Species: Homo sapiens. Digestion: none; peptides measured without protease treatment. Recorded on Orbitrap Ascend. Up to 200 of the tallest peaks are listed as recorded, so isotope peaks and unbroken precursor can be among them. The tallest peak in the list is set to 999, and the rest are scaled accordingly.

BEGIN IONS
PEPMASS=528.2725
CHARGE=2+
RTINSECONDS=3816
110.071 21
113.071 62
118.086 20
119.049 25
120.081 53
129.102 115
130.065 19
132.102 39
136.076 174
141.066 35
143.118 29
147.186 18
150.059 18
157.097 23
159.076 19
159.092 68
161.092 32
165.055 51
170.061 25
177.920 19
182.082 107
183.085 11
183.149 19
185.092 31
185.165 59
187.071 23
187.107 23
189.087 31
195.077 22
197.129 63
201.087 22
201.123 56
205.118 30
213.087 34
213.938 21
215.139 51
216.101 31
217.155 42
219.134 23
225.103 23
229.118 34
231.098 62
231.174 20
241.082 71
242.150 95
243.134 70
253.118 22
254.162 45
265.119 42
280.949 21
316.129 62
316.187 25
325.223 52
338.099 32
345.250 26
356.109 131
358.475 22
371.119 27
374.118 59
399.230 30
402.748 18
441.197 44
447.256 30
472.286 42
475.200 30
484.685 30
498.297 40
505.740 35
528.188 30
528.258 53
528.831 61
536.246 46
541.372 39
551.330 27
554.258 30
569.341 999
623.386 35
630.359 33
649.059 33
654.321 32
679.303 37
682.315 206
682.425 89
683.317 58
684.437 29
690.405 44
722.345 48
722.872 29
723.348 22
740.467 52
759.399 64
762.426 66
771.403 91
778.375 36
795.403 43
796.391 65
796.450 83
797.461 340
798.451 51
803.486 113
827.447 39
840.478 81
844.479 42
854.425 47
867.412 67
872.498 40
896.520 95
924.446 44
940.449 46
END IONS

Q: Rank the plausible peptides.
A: EEDLPRPSI
How sure: 99%

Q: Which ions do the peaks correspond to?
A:
132.102,y1+
219.134,y2+
316.187,y3+
472.286,y4+
569.341,y5+
682.425,y6+
399.230,y7++
374.118,b3+
924.446,b8+
201.123,y2-H2O+
551.330,y5-H2O+
241.082,b2-H2O+
356.109,b3-H2O+
722.345,b6-H2O+
231.098,a2+
723.348,b6-H2O+ isotope

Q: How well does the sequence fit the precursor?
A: Calculated m/z: 528.2720; error: +0.9 ppm.